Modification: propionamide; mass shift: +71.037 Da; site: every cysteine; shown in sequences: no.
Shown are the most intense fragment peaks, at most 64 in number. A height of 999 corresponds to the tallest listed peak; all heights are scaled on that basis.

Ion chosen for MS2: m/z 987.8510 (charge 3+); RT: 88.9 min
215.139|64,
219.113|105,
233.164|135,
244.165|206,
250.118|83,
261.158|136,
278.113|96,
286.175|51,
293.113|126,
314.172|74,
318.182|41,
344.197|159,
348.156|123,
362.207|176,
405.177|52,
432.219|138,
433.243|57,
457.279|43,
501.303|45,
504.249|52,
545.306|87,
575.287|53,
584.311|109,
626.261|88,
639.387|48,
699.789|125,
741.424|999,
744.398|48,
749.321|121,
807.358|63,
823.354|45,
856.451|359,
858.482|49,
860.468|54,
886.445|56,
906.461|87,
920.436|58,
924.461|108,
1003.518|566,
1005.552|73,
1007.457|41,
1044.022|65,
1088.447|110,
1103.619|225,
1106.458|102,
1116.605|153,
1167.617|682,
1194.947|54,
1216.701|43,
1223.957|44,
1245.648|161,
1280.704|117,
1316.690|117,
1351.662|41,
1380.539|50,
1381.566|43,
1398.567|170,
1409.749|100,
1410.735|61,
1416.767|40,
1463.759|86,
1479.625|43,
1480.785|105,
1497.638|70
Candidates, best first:
  LFTLAESLGGYESLAELPAIM(ox)THASVPK, good
Modified residues: oxidation on M21
Calculated monoisotopic mass: 2960.5205 Da
Cleavages seen: 10 of 27
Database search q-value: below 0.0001
Measured neutral mass: 2960.531 Da
Order not shown by the fragments: L1-F2, L4-L8, G9-L14, P18-I20, M21-H23, A24-V26, P27-K28
Peaks accounted for: 233.164 a2, 244.165 y2, 261.158 b2, 278.113 GGY internal, 286.175 TLA internal, 314.172 LAE internal, 344.197 b3-H2O, 362.207 b3, 433.243 FTLA internal, 457.279 b4-H2O, 501.303 y5, 584.311 y11²⁺, 744.398 b7-H2O, 886.445 y8, 1044.022 y20²⁺, 1103.619 y11-CH4SO, 1167.617 y11, 1216.701 y12-CH4SO, 1280.704 y12, 1409.749 y13, 1463.759 b14-H2O, 1480.785 y14

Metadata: Sample from Bos taurus. Recorded for this sample: strain: German Holstein; material: kidney cortex and medulla; medium: total mixed ration, 15% crude protein. Cleaved with trypsin. Instrument for these spectra: Q Exactive HF.